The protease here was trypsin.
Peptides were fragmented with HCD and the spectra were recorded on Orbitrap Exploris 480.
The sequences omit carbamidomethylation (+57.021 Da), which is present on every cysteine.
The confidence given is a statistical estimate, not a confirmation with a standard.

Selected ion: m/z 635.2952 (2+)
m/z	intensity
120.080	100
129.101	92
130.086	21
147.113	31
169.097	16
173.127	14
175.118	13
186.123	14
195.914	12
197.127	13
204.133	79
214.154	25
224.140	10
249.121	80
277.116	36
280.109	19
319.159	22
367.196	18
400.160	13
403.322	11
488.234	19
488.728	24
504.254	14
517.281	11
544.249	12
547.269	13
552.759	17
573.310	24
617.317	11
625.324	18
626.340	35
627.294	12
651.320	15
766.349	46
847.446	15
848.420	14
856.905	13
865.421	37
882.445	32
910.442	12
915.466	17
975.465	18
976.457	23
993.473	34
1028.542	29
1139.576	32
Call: FEQVDFHYGK
Confidence in the match: 90%
Chemical formula: C60H80N14O17; Bonds covered: 8 of 9; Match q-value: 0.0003; Measured neutral mass: 1268.576 Da
Matched peaks:
120.08  imm(F)
129.10  y1-H2O
130.09  y1-NH3
147.11  y1
186.12  y2-H2O
204.13  y2
249.12  a2
277.12  b2
367.20  y3
400.16  internal DFH
488.23  y8-H2O^2
488.73  y8-NH3^2
504.25  b4
552.76  y9-H2O^2
651.32  y5
766.35  b6
865.42  y7
975.47  y8-H2O
976.46  y8-NH3
993.47  y8